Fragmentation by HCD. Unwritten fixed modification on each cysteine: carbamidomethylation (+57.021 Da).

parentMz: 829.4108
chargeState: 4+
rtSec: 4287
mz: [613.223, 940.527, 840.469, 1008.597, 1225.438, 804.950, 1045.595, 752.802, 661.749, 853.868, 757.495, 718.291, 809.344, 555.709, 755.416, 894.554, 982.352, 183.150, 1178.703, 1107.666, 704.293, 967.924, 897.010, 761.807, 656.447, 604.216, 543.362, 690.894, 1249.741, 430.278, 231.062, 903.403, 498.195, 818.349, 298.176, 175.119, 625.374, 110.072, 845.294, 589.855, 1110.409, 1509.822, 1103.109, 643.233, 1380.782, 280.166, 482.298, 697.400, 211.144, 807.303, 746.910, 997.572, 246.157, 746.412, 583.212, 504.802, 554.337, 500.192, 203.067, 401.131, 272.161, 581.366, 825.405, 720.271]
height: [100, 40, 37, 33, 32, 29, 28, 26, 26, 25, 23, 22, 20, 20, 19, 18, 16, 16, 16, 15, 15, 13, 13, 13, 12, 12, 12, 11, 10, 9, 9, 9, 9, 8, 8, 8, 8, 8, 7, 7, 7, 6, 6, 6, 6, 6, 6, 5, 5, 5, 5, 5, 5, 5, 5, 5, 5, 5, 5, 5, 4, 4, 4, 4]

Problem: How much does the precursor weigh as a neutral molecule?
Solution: 3313.614 Da [(m/z − 1.00728) × 4].

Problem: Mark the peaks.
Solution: 110.072 = imm(H); 175.119 = y1+; 183.150 = internal PI-CO; 203.067 = a2+; 211.144 = internal PI; 231.062 = b2+; 246.157 = y2+; 272.161 = internal SLA; 280.166 = internal PIS-H2O; 298.176 = internal PIS; 401.131 = b4-H2O+; 430.278 = y4+; 482.298 = internal PISLA; 504.802 = y9++; 543.362 = y5+; 554.337 = y10++; 555.709 = b10++; 581.366 = internal PISLAV; 589.855 = y11++; 604.216 = b11-H2O++; 613.223 = b11++; 625.374 = y12++; 643.233 = b6+; 656.447 = y6+; 661.749 = b12++; 690.894 = y13++; 697.400 = y20+++; 718.291 = b13++; 746.412 = y14-H2O++; 746.910 = y14-H2O++ M+1; 752.802 = b14-H2O++; 755.416 = y14++; 757.495 = y7+; 761.807 = b14++; 804.950 = y15++; 809.344 = b15-H2O++; 818.349 = b15++; 840.469 = y16++; 845.294 = b8+; 853.868 = b16++; 894.554 = y8+; 897.010 = y17++; 903.403 = b17++; 940.527 = y18++; 967.924 = b18++; 982.352 = b9+; 1008.597 = y9+; 1045.595 = y20++; 1103.109 = y21++; 1107.666 = y10+; 1110.409 = b10+; 1178.703 = y11+; 1225.438 = b11+; 1249.741 = y12+; 1380.782 = y13+; 1509.822 = y14+

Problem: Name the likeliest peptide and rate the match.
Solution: DDSTSHSDHQDPISLAVEMAAVNHTILALAR
How sure: very strong